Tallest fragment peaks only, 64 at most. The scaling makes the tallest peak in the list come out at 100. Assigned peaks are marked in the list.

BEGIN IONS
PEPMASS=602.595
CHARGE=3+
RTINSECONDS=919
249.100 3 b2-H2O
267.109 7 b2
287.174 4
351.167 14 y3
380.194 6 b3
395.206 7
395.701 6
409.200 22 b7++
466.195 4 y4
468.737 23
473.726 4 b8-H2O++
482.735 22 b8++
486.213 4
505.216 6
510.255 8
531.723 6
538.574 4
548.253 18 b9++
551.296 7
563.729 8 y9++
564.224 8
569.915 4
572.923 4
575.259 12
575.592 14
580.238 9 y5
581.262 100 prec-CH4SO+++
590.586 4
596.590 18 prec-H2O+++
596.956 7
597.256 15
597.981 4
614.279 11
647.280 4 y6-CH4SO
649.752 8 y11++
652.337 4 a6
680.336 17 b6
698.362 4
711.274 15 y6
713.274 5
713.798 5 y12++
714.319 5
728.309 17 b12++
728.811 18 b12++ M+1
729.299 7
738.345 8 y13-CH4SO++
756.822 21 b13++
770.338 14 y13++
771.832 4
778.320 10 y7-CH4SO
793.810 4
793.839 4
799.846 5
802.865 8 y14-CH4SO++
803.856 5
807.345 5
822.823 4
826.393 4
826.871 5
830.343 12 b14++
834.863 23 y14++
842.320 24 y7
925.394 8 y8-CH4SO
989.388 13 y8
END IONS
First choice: HELKGDHFMMNDGM[Oxidation]K [99%]
Modified residues: oxidation on M14; Elemental formula: C75H116N22O24S3; Share of listed intensity explained: 68%; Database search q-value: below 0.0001

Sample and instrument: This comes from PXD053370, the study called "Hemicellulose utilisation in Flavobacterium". Organism(s): Flavobacterium sp. F52. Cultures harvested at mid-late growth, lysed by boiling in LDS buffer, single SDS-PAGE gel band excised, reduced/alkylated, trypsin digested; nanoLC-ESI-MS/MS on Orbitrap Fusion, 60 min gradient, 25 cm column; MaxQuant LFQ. The sample was digested using trypsin. Data acquired on Orbitrap Fusion.